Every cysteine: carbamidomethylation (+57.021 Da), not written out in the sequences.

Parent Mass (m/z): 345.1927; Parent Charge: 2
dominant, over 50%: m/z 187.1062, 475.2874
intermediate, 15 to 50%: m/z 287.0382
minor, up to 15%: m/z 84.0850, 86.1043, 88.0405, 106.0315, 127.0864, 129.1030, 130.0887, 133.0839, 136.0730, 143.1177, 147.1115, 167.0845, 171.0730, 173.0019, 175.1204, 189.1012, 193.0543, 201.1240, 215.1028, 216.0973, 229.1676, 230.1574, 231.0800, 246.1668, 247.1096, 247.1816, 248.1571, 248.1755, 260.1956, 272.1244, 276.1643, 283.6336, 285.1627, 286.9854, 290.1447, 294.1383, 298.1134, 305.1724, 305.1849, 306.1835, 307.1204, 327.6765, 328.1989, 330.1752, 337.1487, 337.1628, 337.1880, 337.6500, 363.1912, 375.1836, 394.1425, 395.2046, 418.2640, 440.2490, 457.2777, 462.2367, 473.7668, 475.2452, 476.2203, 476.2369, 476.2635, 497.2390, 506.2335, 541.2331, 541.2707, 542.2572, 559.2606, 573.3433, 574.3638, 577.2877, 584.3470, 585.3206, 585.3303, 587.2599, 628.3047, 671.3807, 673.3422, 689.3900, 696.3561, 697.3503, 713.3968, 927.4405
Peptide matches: {"DVGIGTK": "very high"}
Modifications: none | Intensity explained: 48% | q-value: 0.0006 | Neutral mass: 688.371 Da | Residues whose order the peaks leave open: none
Peaks accounted for: 88.0405 a1 | 129.1030 y1-H2O | 130.0887 y1-NH3 | 147.1115 y1 | 187.1062 a2 | 201.1240 y4-NH3^2+ | 215.1028 b2 | 248.1571 y2 | 272.1244 b3 | 305.1849 y3 | 418.2640 y4 | 457.2777 y5-H2O | 475.2874 y5 | 574.3638 y6

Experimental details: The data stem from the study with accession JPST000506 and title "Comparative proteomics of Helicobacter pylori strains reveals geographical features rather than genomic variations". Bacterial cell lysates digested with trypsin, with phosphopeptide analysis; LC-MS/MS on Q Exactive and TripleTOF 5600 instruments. The sample: organism: Helicobacter pylori. Cleaved with trypsin.